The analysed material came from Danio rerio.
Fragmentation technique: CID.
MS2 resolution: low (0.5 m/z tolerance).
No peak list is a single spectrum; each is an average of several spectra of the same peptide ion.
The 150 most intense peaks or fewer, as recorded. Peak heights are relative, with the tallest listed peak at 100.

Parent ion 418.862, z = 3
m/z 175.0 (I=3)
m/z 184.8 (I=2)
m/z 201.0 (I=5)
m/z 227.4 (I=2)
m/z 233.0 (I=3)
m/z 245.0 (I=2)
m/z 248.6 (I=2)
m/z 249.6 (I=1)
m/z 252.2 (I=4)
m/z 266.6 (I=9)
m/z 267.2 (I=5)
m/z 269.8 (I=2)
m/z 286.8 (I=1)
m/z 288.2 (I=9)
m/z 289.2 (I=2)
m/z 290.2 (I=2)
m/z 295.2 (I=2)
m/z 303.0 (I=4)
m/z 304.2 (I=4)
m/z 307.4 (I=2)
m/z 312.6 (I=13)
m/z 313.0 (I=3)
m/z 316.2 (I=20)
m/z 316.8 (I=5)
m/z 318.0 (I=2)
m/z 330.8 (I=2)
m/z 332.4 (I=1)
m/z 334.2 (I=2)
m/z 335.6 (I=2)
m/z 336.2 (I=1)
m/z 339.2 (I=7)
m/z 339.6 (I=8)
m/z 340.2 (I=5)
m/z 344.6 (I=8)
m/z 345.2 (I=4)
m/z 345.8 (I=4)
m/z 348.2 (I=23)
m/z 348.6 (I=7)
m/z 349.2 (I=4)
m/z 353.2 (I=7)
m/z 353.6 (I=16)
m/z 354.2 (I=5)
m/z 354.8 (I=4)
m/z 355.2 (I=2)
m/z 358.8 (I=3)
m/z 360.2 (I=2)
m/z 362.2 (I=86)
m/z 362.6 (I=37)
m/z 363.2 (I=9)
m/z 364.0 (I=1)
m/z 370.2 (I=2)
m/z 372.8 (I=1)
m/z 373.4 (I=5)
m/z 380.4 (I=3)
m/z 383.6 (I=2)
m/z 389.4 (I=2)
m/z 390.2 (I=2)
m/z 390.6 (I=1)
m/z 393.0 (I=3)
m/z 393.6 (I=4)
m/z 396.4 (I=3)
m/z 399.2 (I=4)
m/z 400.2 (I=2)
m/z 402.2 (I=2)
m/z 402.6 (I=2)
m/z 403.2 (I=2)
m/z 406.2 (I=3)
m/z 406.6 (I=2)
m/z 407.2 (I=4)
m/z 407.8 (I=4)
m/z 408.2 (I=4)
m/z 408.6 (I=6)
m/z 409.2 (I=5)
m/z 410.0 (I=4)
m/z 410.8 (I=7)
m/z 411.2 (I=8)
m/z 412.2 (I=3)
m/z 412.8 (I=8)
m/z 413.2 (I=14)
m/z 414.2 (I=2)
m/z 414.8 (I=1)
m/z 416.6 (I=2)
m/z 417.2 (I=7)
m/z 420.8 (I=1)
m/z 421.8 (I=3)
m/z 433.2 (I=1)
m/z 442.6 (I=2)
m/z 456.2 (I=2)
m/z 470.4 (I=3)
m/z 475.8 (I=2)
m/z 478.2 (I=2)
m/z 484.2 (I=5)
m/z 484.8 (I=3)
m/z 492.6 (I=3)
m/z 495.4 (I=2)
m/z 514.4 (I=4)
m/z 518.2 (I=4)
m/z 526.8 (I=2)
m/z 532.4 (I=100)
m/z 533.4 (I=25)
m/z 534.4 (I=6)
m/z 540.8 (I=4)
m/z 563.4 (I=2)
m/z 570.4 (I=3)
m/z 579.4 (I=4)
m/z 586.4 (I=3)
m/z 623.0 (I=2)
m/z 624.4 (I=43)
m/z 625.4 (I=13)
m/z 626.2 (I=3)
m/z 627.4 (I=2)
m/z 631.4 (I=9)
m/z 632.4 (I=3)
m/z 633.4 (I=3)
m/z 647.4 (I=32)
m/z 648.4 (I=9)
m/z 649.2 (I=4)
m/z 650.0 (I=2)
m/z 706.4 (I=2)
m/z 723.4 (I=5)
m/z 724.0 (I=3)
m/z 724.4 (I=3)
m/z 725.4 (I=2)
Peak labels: 288.2: y2; 532.4: y4; 266.6: y4++; 631.4: y5; 316.2: y5++; 252.2: b2; 624.4: b5; 312.6: b5++; 723.4: b6; 362.2: b6++; 413.2: precursor-H2O+++; 533.4: y4 13C; 625.4: b5 13C; 632.4: y5 13C
Candidate sequences:
1. NHENEVDELR (prob. 0.99)
Mods: none
Formula: C50H79N17O21
Calculated mass: 1253.5636 Da
Explained intensity: 44%
Order taken from the database: N1-H2, E3-E5, D7-E8, L9-R10